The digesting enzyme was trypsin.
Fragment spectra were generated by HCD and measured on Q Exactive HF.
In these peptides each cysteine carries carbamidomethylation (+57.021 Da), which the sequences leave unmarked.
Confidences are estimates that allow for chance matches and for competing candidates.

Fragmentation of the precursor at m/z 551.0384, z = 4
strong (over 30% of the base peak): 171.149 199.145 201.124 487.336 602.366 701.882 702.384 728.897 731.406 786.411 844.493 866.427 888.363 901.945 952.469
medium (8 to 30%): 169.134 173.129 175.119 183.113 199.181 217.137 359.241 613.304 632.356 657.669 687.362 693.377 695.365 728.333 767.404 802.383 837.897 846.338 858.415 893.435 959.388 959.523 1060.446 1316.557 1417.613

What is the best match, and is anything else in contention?
VVVTACDARGNVDIEDLRAK
Conf.: 99%

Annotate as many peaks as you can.
171.149 [a2], 901.945 [y16^2], 866.427 [y15^2], 199.145 [b2], 731.406 [y6], 728.897 [y13^2], 952.469 [y17^2], 844.493 [y7], 201.124 [y2-NH3], 487.336 [y4], 602.366 [y5], 786.411 [y14^2], 893.435 [y16-NH3^2], 959.523 [y8], 613.304 [b12-NH3^2], 693.377 [y12^2]

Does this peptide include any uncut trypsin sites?
2, on the C-terminal side of R9 and R18.

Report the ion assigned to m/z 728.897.
m/z 728.897 represents y13^2, namely the last 13 residues (ARGNVDIEDLRAK), charge 2+.